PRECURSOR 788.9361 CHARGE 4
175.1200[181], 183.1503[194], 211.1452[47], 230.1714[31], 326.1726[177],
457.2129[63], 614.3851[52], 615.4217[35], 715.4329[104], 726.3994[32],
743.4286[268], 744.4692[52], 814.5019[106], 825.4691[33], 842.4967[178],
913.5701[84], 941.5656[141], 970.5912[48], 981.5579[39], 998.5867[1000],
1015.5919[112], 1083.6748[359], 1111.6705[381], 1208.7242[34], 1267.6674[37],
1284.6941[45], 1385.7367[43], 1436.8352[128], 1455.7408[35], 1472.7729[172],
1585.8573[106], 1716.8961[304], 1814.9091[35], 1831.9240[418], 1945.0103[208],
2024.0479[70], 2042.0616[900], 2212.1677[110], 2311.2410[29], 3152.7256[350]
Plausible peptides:
* (+229.16)-RVEEVVGIPIDMISTGPDRDETILLR (firm, 99%)
PTMs: a TMT 6/10/11-plex tag on the N-terminus
Molecular formula: C134[13C]4H235N36[15N]O44S
Theoretical neutral mass: 3151.7114 Da
Precursor mass error: +1.2 ppm
Explained intensity: 100%
Backbone bonds with an ion: 17 of 25
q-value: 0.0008
From protein: Adenylosuccinate synthetase (purA, A0AAE5ZFE8)
Position in protein: 416-441
Neutral mass: 3151.715 Da
Marked peaks:
y1	175.1200
int. IP-CO	183.1503
int. IP	211.1452
intact tag	230.1714
int. PID	326.1726
int. PIDM	457.2129
b3	614.3851
y5	615.4217
a4	715.4329
b4-NH3	726.3994
b4	743.4286
y6	744.4692
a5	814.5019
b5-NH3	825.4691
b5	842.4967
a6	913.5701
b6	941.5656
a7	970.5912
b7-NH3	981.5579
b7	998.5867
y8	1015.5919
a8	1083.6748
b8	1111.6705
b9	1208.7242
y11-NH3	1267.6674
y11	1284.6941
y12	1385.7367
b11	1436.8352
y13-NH3	1455.7408
y13	1472.7729
y14	1585.8573
y15	1716.8961
y16-NH3	1814.9091
y16	1831.9240
y17	1945.0103
y18-H2O	2024.0479
y18	2042.0616
y20	2212.1677
y21	2311.2410
precursor	3152.7256

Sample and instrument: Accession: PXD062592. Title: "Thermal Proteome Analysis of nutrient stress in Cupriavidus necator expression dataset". The sample material stems from Cupriavidus necator H16. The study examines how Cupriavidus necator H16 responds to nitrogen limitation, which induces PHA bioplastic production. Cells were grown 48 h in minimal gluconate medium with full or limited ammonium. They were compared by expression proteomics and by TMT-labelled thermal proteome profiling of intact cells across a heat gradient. The sample: strain: H16; material: cells. Digestion protease: trypsin. Data acquired on Q Exactive. Where isotope peaks gave a fragment's charge, it was converted to its singly charged m/z.